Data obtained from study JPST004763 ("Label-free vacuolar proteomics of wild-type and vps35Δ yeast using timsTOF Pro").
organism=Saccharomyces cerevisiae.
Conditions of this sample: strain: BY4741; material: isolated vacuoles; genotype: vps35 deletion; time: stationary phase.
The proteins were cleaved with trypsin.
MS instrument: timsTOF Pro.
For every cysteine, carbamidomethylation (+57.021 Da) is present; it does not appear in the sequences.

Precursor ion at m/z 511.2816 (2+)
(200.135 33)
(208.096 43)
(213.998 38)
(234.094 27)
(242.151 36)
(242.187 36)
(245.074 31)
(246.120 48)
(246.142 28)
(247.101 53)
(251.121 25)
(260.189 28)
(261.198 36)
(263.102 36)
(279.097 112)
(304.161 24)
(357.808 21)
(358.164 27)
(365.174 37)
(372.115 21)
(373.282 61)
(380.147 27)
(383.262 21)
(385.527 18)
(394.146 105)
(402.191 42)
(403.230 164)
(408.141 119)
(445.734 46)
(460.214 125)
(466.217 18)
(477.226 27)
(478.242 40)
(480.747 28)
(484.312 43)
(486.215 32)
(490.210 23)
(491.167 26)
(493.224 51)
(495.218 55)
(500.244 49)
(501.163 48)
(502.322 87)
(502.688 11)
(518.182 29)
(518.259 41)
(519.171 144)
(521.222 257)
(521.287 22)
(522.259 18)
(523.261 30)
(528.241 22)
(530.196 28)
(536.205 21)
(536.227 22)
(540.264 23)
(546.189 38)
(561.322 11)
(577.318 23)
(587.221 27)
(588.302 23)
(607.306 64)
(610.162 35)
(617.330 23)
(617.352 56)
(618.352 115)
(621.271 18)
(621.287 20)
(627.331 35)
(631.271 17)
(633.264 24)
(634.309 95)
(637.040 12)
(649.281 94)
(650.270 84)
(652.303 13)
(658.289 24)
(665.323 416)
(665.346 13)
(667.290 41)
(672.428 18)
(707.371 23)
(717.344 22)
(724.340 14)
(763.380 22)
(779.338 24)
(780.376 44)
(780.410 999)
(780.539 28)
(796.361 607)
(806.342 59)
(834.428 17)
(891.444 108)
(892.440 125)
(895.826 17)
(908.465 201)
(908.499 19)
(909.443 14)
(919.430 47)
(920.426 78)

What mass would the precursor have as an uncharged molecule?
1020.549 Da, which is the difference m/z − 1.00728 multiplied by 2.

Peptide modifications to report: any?
Nope.

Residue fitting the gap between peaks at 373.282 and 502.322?
The residue mass of glutamate (E) is 129.043, which matches the gap of 129.040.

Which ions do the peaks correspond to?
* 373.282 = y3 +LLK
* 502.322 = y4 +E
* 617.352 = y5 +D
* 780.410 = y6 +Y
* 908.465 = y7 +Q
* 242.151 = b2 +LQ
* 649.281 = b5 +YDE
* 242.187 = y2-H2O
* 484.312 = y4-H2O
* 763.380 = y6-NH3
* 891.444 = y7-NH3
* 445.734 = y7-H2O++
* 631.271 = b5-H2O
* 621.287 = a5
* 408.141 = int YDE
* 521.222 = int YDEL

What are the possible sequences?
* LQYDELLK (high, 99%)